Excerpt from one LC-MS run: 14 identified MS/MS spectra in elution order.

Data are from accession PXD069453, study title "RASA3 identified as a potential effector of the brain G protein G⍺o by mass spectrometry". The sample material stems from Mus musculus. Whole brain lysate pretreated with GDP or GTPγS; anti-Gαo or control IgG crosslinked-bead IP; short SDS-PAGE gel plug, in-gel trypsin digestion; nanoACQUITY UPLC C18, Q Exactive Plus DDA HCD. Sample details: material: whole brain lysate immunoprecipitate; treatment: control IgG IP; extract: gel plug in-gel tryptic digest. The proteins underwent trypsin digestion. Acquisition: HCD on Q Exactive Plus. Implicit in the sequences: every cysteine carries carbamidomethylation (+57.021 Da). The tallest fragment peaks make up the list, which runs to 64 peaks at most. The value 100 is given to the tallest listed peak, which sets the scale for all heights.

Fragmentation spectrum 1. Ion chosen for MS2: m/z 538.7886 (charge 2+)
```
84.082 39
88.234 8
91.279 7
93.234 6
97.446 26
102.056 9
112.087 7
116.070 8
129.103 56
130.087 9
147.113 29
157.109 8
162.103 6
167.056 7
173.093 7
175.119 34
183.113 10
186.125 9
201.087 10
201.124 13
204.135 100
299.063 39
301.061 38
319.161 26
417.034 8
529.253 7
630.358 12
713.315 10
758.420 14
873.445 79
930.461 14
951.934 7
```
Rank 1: RIVSSSQDGK (fairly confident, 90%)
Calculated mass: 1075.5622 Da | Error: +0.4 ppm | Organism: Mus musculus
Peak labels:
204.135	y2
873.445	b8
129.103	y1-H2O
84.082	imm K-NH3
147.113	y1
319.161	y3
930.461	b9
758.420	b7
630.358	b6
130.087	y1-NH3
186.125	y2-H2O
112.087	imm R-NH3

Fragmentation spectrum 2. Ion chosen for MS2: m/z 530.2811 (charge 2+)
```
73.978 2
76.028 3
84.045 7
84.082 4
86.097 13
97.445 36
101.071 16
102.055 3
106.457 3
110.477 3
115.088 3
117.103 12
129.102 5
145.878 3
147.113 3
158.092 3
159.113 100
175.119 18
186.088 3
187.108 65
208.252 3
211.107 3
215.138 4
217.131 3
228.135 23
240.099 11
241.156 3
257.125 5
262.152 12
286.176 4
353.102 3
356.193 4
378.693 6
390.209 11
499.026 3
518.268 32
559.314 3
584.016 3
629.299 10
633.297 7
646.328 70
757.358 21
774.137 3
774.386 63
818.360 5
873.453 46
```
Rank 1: SVVQQQQSR (confident, 99%)
Calculated mass: 1058.5469 Da | Error: +0.7 ppm | Organism: Mus musculus
Peak labels:
159.113	a2
646.328	y5
187.108	b2
774.386	y6
873.453	y7
518.268	y4
228.135	int VQ
757.358	y6-NH3
175.119	y1
101.071	imm Q
262.152	y2
390.209	y3
629.299	y5-NH3
84.045	imm Q-NH3
378.693	y6-H2O++
257.125	int QQ
286.176	b3
356.193	int VQQ
158.092	y1-NH3

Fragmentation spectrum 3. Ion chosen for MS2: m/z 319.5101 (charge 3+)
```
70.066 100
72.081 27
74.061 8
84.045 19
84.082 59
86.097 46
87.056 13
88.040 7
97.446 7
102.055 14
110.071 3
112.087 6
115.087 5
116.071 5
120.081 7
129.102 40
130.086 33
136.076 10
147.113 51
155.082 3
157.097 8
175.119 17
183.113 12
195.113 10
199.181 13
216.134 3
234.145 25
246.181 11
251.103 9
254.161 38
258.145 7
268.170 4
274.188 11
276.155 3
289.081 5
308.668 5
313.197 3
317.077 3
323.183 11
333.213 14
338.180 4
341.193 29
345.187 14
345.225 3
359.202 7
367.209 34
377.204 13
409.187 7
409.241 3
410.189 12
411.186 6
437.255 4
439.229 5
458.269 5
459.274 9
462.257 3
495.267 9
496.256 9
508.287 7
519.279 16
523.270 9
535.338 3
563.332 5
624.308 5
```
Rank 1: RPSPGEVSK (confident, 99%)
Calculated mass: 955.5087 Da | Error: -0.2 ppm | Organism: Mus musculus
Peak labels:
70.066	imm P
84.082	imm K-NH3
147.113	y1
129.102	y1-H2O
254.161	b2
130.086	y1-NH3
341.193	b3
72.081	imm V
234.145	y2
84.045	imm E-H2O
519.279	y5
102.055	imm E
333.213	y3
323.183	b3-H2O
495.267	b5
74.061	y1++
112.087	imm R-NH3
308.668	y6++
624.308	b6
216.134	y2-H2O
155.082	int PG
313.197	a3
462.257	y4

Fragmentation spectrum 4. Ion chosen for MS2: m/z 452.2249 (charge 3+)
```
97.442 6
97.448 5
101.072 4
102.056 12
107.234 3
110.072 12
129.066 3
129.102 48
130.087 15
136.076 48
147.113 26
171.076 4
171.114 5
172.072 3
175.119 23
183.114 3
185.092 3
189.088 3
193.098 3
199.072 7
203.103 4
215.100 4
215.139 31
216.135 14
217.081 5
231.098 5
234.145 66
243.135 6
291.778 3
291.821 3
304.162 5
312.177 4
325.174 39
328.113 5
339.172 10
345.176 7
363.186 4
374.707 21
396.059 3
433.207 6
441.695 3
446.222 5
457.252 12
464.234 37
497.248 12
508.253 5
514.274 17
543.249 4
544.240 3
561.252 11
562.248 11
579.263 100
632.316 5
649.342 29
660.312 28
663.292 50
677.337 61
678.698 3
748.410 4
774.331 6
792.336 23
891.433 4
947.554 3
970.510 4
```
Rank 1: KRGDGYVDTESK (confident, 99%)
Calculated mass: 1353.6525 Da | Error: +0.3 ppm | Organism: Mus musculus
Peak labels:
579.263	y5
234.145	y2
677.337	b6
129.102	y1-H2O
136.076	imm Y
464.234	y4
649.342	a6
660.312	b6-NH3
147.113	y1
514.274	b5
130.087	y1-NH3
216.135	y2-H2O
457.252	b4
102.056	imm E
497.248	b5-NH3
561.252	y5-H2O
339.172	b6++
345.176	y3-H2O
199.072	int DT-H2O
446.222	b8++
217.081	int DT
231.098	int TE
363.186	y3
891.433	b8
203.103	int TE-CO
189.088	int DT-CO
Likely also present: LETEEER (2+, m/z 453.21): y1 175.119, b2 243.135, y2 304.162, y3 433.207, y4 562.248, y5 663.292, y6 792.336

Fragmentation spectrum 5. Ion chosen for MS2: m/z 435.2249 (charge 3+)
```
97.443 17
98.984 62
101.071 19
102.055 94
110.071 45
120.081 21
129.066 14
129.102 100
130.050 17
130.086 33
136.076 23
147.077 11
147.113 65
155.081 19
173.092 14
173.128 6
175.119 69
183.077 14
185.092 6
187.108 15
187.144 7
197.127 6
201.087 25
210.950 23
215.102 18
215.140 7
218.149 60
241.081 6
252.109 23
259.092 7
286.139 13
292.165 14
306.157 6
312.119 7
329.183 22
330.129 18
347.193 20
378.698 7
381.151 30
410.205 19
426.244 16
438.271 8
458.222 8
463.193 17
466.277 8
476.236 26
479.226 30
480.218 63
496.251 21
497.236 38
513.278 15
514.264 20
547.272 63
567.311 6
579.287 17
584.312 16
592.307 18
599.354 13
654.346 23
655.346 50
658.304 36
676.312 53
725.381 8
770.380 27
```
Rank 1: NHEVVASEYKK (confident, 99%)
Calculated mass: 1302.6568 Da | Error: -3.0 ppm
Peak labels:
129.102	y1-H2O
102.055	imm E
147.113	y1
480.218	b4
110.071	imm H
130.086	y1-NH3
381.151	b3
252.109	b2
136.076	imm Y
654.346	y5
463.193	b4-NH3
579.287	b5
725.381	y6
438.271	y3
567.311	y4

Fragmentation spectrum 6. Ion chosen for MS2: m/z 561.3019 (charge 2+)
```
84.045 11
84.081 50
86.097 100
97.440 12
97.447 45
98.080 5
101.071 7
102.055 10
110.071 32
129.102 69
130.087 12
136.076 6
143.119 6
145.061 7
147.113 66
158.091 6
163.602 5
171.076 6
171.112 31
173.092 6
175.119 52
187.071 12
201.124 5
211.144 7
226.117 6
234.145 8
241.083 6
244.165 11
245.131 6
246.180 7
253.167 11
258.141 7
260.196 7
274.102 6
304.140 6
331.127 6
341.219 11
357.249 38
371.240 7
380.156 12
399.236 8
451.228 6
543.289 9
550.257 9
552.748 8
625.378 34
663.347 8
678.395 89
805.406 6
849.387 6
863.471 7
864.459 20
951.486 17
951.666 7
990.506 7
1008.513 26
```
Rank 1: LGSGEPSHPIK (confident, 99%)
Calculated mass: 1120.5877 Da | Error: +1.4 ppm | Organism: Mus musculus
Peak labels:
86.097	imm L/I
678.395	y6
129.102	y1-H2O
147.113	y1
84.081	imm K-NH3
357.249	y3
110.071	imm H
171.112	b2
1008.513	y10
864.459	y8
951.486	y9
130.087	y1-NH3
187.071	int GE
84.045	imm E-H2O
102.055	imm E
211.144	int PI
145.061	int GS
258.141	b3
990.506	y10-H2O
260.196	y2
143.119	a2
274.102	int SGE

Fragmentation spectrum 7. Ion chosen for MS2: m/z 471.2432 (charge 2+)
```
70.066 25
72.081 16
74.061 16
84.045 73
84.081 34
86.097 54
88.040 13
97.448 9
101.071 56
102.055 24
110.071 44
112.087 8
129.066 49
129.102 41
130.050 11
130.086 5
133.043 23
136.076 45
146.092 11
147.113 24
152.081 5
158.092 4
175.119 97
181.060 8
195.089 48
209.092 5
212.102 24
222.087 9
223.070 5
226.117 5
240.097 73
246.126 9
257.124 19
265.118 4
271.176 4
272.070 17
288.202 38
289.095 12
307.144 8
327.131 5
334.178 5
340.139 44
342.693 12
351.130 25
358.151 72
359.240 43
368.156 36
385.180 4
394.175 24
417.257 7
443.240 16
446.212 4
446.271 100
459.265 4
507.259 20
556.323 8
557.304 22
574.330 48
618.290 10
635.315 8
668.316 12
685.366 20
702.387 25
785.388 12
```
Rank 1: [Gln->pyro-Glu]-QQQQSALR (confident, 99%)
Calculated mass: 940.4726 Da | Error: -0.8 ppm | Organism: Mus musculus
Peak labels:
446.271	y4
175.119	y1
84.045	a1
240.097	b2
101.071	imm Q
86.097	imm L/I
574.330	y5
359.240	y3
288.202	y2
368.156	b3
351.130	b3-NH3
702.387	y6
212.102	a2
557.304	y5-NH3
685.366	y6-NH3
257.124	int QQ
342.693	y6-H2O++
222.087	b2-H2O
556.323	y5-H2O
112.087	imm R-NH3
223.070	b2-NH3
385.180	int QQQ
271.176	y2-NH3
158.092	y1-NH3

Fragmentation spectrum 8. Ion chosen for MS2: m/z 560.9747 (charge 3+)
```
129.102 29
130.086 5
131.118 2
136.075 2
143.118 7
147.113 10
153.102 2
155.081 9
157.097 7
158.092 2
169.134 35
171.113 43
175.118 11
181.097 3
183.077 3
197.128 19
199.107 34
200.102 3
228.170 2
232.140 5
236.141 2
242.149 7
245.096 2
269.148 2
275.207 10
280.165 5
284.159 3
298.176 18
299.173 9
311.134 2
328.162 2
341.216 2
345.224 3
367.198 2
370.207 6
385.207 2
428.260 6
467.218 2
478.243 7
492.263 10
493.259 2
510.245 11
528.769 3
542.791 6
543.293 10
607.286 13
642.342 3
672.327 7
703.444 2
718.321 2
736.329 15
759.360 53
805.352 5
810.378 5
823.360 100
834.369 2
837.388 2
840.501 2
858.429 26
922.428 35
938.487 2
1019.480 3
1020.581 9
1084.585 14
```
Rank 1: VGLQAQPM[Oxidation]HSELVKK (fairly confident, 90%)
Calculated mass: 1679.9029 Da | Error: -0.4 ppm | Organism: Mus musculus
Peak labels:
129.102	a2
1084.585	y9
275.207	y2
147.113	y1
1020.581	y9-CH4SO
157.097	b2
542.791	y9++
130.086	y1-NH3
642.342	y11++
703.444	y6
840.501	y7

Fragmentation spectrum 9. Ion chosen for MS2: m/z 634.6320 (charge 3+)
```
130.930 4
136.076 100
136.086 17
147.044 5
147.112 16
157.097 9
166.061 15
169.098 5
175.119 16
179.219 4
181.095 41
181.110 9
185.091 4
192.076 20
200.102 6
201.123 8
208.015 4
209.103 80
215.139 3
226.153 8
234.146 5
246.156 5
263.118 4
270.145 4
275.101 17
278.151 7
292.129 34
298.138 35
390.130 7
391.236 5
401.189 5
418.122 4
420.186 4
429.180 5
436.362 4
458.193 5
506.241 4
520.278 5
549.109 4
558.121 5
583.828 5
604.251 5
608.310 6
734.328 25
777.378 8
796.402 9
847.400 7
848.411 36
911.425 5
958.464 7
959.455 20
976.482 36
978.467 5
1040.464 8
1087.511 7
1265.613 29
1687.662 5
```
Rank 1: AHPAEMPKEDSTTFANR (confident, 99%)
Calculated mass: 1900.8738 Da | Error: +0.2 ppm | Organism: Mus musculus
Peak labels:
209.103	b2
298.138	int PAE
1265.613	y11
734.328	b7
175.119	y1
181.110	a2
796.402	y7
1040.464	y9
847.400	y15++
608.310	y5
429.180	int PAEM
911.425	y8
506.241	b5

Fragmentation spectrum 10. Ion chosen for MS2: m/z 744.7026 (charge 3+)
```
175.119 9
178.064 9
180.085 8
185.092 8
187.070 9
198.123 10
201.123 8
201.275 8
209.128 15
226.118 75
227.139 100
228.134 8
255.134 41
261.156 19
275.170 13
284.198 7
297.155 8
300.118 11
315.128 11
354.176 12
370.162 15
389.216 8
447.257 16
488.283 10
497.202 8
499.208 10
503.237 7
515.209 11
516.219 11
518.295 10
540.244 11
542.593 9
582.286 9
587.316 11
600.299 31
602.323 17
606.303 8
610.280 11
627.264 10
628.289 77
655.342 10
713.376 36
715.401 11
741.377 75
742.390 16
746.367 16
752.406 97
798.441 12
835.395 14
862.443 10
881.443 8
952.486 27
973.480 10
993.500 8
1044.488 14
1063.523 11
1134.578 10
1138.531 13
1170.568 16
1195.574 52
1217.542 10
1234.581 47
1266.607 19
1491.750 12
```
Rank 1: LPSDSAGIPQAGGEAEPHATAAGK (confident, 98%)
Calculated mass: 2231.0818 Da | Error: +1.8 ppm | Organism: Mus musculus
Peak labels:
752.406	y8
628.289	b7
741.377	b8
1195.574	y13
600.299	a7
952.486	y10
1266.607	y14
746.367	y16++
447.257	y5
1138.531	y12
275.170	y3
354.176	int PQAG
515.209	int PSDSAG
300.118	int PSD
540.244	int PQAGGE
1063.523	y11-H2O
610.280	b7-H2O
315.128	int AGGE
518.295	y6
655.342	y7
881.443	y9
297.155	int PQA

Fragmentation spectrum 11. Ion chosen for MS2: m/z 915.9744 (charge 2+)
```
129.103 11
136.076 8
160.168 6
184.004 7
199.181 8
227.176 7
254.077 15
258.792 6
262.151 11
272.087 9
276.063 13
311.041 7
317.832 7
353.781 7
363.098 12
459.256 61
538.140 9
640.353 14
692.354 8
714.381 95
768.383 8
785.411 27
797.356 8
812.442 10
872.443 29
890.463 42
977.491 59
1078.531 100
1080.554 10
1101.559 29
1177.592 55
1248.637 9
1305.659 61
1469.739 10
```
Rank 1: ILDTSSLTQSAPASPTNK (fairly confident, 90%)
Calculated mass: 1829.9371 Da | Error: -1.5 ppm | Organism: Mus musculus
Peak labels:
714.381	y7
459.256	y4
1101.559	y11
872.443	y9
785.411	y8
129.103	y1-H2O
1469.739	b15
768.383	y8-NH3
199.181	a2
227.176	b2

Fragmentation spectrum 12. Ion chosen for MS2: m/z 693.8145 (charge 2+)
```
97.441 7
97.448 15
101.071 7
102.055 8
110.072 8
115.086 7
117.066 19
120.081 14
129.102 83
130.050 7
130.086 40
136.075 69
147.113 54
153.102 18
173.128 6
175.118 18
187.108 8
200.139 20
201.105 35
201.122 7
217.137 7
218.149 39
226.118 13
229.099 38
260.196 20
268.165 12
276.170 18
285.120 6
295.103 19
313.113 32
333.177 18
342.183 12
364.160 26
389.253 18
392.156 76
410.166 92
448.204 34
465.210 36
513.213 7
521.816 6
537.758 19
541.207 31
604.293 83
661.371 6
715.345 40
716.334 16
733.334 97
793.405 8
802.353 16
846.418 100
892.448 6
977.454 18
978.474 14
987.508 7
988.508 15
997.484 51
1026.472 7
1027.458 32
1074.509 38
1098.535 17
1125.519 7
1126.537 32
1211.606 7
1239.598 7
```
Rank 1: [Gln->pyro-Glu]-QGGSPMIEGVDDAK (confident, 99%)
Calculated mass: 1385.6133 Da | Error: +0.8 ppm | Organism: Mus musculus
Peak labels:
846.418	y8
733.334	y7
410.166	b5
604.293	y6
129.102	y1-H2O
392.156	b5-H2O
147.113	y1
130.086	y1-NH3
218.149	y2
229.099	int PM
1074.509	y10
201.105	int PM-CO
448.204	y4
313.113	b4
541.207	b6
200.139	y2-H2O
295.103	b4-H2O
537.758	y10++
977.454	y9
333.177	y3
342.183	int PMI
102.055	imm E
101.071	imm Q
201.122	y2-NH3
513.213	a6
285.120	a4

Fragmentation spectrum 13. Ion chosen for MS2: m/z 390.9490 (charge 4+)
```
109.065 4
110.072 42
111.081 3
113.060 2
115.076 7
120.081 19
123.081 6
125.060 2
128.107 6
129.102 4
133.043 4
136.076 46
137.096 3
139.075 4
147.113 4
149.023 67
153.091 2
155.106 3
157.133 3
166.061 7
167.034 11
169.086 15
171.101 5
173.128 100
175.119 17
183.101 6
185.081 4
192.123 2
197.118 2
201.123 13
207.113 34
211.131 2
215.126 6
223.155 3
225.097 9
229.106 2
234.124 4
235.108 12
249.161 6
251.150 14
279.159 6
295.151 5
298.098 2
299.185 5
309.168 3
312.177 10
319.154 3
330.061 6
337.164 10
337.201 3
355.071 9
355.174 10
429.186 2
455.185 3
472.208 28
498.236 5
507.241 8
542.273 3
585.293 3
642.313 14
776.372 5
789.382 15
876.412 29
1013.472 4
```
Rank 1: SLAYIHSFGICHR (confident, 99%)
Calculated mass: 1559.7667 Da | Error: +0.1 ppm | Organism: Mus musculus
Peak labels:
173.128	a2
136.076	imm Y
110.072	imm H
207.113	int AY-CO
876.412	y7
472.208	y3
120.081	imm F
175.119	y1
789.382	y6
642.313	y5
251.150	int IH
201.123	b2
235.108	int AY
312.177	y2
225.097	int HS
507.241	y8++
295.151	y2-NH3
498.236	y8-H2O++
133.043	imm C(cam)
1013.472	y8
223.155	int IH-CO
585.293	y4
455.185	y3-NH3
429.186	int HSFG
298.098	int CH

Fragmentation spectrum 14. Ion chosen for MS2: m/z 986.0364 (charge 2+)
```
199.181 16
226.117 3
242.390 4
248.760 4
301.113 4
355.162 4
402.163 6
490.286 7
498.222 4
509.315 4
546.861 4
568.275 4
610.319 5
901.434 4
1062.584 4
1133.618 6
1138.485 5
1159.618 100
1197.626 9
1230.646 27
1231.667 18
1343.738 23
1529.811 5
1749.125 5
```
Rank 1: IITNGELAPQETTITEIK (fairly confident, 90%)
Calculated mass: 1970.0572 Da | Error: +0.5 ppm | Organism: Mus musculus
Peak labels:
1159.618	y10
1230.646	y11
1343.738	y12
199.181	a2
490.286	y4
402.163	int TNGE
1529.811	y14
610.319	b6-H2O
301.113	int NGE
1062.584	y9
355.162	int PQE
226.117	int PQ